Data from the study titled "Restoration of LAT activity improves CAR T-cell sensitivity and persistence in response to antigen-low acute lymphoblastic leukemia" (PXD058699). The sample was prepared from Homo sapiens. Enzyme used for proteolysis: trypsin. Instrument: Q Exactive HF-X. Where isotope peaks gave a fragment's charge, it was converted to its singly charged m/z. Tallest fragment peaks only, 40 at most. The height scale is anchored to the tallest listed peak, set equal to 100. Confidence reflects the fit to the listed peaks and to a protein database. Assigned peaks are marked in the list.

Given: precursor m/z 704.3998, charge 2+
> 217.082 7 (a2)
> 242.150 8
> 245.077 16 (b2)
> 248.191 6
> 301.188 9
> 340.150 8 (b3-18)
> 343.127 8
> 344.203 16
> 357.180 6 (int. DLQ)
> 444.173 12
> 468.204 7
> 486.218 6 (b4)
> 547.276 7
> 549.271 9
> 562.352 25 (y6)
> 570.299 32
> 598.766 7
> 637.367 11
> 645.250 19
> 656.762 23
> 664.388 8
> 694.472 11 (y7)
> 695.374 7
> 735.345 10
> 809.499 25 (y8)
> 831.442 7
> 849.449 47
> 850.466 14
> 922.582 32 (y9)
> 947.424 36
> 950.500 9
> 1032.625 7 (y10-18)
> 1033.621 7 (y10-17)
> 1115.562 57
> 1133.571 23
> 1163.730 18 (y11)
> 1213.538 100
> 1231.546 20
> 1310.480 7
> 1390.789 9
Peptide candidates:
* EDLQLDK(+4)PASGVK(+4) 90%
Formula: C60H94[2H]8N16O22 | Calculated mass: 1406.7857 Da | Intensity explained: 24% | Backbone bonds with an ion: 5 of 12 | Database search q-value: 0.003 | Protein's organism: Homo sapiens | Neutral mass: 1406.785 Da